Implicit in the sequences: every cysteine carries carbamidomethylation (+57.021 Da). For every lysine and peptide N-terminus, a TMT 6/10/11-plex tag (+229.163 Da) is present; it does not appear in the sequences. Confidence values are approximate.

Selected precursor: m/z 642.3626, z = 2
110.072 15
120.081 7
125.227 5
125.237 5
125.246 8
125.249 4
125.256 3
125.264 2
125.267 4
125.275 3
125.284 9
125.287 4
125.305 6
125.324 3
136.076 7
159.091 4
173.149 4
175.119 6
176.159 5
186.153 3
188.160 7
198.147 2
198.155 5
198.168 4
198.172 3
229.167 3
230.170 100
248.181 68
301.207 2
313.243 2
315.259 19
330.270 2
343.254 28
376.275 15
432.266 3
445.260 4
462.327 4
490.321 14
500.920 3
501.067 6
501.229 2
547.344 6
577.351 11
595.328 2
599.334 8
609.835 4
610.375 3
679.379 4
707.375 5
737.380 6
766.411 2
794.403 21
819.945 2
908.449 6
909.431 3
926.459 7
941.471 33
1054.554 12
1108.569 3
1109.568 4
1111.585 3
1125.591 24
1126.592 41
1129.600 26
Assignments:
  376.275 y1 +K
  577.351 y3 +SN
  737.380 y4 +C
  941.471 y6 +FG
  343.254 b1 +L
  490.321 b2 +F
  547.344 b3 +G
  707.375 b4 +C
  794.403 b5 +S
  908.449 b6 +N
  315.259 a1
  462.327 a2
  679.379 a4
  766.411 a5
  120.081 imm. F
  230.170 cleaved tag
Best candidate: LFGCSNK
Estimated confidence: 99%
Modifications: only the fixed ones; Elemental formula: C51[13C]8H96N12[15N]2O15S; Mass error: -0.2 ppm; Cleavages seen: 6 of 6; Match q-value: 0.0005; Measured neutral mass: 1282.711 Da; Order not shown by the fragments: none

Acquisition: In terms of species, the sample is from Gadus morhua. Recorded for this sample: material: liver. Proteins were cut into peptides with trypsin. The instrument was Q Exactive, and the fragmentation method was HCD.